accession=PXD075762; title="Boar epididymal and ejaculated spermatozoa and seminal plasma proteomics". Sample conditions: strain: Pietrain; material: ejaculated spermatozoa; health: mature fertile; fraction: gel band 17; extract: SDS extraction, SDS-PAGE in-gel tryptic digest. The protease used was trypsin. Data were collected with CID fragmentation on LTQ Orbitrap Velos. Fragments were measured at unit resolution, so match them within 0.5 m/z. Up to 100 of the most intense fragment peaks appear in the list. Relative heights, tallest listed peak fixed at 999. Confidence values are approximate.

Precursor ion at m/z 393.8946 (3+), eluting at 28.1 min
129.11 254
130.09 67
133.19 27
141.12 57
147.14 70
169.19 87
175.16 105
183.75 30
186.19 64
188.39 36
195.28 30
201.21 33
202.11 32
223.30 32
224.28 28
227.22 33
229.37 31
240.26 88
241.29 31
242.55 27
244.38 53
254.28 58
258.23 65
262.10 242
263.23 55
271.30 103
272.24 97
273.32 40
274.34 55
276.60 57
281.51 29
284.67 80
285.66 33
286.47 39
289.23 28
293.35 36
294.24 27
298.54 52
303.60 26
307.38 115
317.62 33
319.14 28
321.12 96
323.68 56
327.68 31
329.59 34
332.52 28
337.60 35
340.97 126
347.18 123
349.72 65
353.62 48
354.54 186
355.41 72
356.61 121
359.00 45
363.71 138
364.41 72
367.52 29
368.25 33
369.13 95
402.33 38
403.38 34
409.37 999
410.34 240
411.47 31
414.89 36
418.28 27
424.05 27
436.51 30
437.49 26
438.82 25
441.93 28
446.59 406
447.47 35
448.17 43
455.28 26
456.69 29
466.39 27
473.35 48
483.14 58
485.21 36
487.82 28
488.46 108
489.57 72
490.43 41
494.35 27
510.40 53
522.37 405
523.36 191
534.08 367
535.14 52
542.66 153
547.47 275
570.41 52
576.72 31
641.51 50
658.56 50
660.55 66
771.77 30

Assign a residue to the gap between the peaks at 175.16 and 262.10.
The spacing comes out at 86.94. That corresponds to serine (S), residue mass 87.03.

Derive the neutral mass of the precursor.
Neutral mass = 3 × (m/z − 1.00728) = 1178.662 Da.

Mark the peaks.
y1 at 175.16; y2 at 262.10; y3 at 409.37; y4 at 522.37; y5²⁺ at 354.54; y7²⁺ at 446.59; y8³⁺ at 340.97; b2 at 289.23; b3 at 402.33; b4 at 473.35; b2-H2O at 271.30; y3 M+1 at 410.34; y4 M+1 at 523.36

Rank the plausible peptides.
C[+57.0215]KLAK[+57.0215]IFSR
How sure: probable, 90%

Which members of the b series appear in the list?
b2, b3 and b4.

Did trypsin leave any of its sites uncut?
Missed cleavage count: 1; located after K2.

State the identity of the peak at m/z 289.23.
m/z 289.23, ion b2, the first 2 residues (CK), charge 1+.

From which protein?
Lysozyme-like protein 1 (LOC100517051, A0A8D0UA14), residues 25 to 33.